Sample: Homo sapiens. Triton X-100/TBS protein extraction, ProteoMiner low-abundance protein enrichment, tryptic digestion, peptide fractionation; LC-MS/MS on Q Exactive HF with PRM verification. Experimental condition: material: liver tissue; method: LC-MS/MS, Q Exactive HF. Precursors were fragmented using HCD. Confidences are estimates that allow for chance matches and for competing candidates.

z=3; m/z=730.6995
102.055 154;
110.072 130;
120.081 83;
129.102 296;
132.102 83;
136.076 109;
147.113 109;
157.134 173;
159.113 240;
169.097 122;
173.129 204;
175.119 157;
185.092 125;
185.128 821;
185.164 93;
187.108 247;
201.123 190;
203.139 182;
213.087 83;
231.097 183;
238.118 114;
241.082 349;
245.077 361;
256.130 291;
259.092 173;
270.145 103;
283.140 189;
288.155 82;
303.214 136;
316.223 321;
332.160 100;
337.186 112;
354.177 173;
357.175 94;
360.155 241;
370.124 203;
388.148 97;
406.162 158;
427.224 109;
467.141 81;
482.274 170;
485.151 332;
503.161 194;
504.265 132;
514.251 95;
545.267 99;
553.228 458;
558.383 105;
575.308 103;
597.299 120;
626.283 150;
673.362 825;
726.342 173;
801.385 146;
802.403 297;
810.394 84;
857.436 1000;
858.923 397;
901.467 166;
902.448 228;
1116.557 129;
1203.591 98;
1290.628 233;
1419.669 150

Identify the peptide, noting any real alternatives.
VSSLSPSLESSSQVEPGTDRK
Reliability: 0.99

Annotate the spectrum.
ion	m/z
Imm-E	102.055
y1-H2O	129.102
y1	147.113
a2	159.113
b2-H2O	169.097
b2	187.108
b3-H2O	256.130
internal-SSL-H2O	270.145
internal-SSL	288.155
y2	303.214
y6 2+	337.186
internal-QVE	357.175
internal-PSLES	514.251
y6	673.362
y15-H2O 2+	801.385
y7	802.403
y15 2+	810.394
y16 2+	858.923
y8	901.467
y17 2+	902.448
y10	1116.557
y11	1203.591
y12	1290.628
y13	1419.669

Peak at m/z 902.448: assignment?
m/z: 902.448 | Ion: y17 2+ | Description: the last 17 residues (SPSLESSSQVEPGTDRK), charge 2+

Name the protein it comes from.
Enoyl-CoA delta isomerase 2 (ECI2, O75521), residues 115 to 135.

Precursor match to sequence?
A theoretical m/z of 730.7010 puts the error at -2.1 ppm.

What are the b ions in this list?
b2.